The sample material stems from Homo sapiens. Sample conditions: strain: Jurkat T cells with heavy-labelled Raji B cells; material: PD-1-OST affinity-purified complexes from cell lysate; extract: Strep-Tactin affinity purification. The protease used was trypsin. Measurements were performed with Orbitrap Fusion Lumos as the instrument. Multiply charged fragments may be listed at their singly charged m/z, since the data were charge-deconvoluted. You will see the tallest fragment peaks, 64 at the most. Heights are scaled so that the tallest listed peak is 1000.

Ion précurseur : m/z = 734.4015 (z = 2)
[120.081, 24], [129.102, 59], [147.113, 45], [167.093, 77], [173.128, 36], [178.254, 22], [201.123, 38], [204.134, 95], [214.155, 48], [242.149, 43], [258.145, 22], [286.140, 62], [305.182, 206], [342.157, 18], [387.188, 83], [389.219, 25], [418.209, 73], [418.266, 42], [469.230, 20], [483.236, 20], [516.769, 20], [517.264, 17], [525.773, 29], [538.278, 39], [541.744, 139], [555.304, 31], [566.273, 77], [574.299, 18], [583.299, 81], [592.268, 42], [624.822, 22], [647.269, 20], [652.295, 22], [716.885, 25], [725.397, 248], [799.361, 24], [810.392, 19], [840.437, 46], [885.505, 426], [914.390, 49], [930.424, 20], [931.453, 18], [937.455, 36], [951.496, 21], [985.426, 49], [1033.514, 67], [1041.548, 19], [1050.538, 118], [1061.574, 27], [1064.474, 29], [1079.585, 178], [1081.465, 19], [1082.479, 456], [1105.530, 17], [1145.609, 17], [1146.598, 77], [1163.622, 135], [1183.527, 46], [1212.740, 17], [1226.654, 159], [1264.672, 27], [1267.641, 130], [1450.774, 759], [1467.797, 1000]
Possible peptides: {"QLFH(+57.02)PEQLITGK": 0.55, "QIFH(+57.02)PEQLITGK": 0.30}
Leucine and isoleucine cannot be told apart here.
Precursor neutral mass: 1466.788 Da
What each peak is for the leading candidate: precursor = 1467.797 | y8 = 885.505 | precursor-H2O++ = 725.397 | y3 = 305.182 | y9 = 1079.585 | y10 = 1226.654 | b9 = 1163.622 | b8 = 1050.538 | y2 = 204.134 | b4 = 583.299 | b4-NH3 = 566.273 | b9-NH3 = 1146.598 | b8-NH3 = 1033.514 | y1-H2O = 129.102 | a2 = 214.155 | y1 = 147.113 | b2 = 242.149 | y4 = 418.266 | b7 = 937.455 | a4 = 555.304 | b8++ = 525.773 | y9-H2O = 1061.574 | b10 = 1264.672 | b3 = 389.219 | F immonium = 120.081 | b7++ = 469.230 | b8-H2O++ = 516.769 | b9-H2O = 1145.609 | b8-NH3++ = 517.264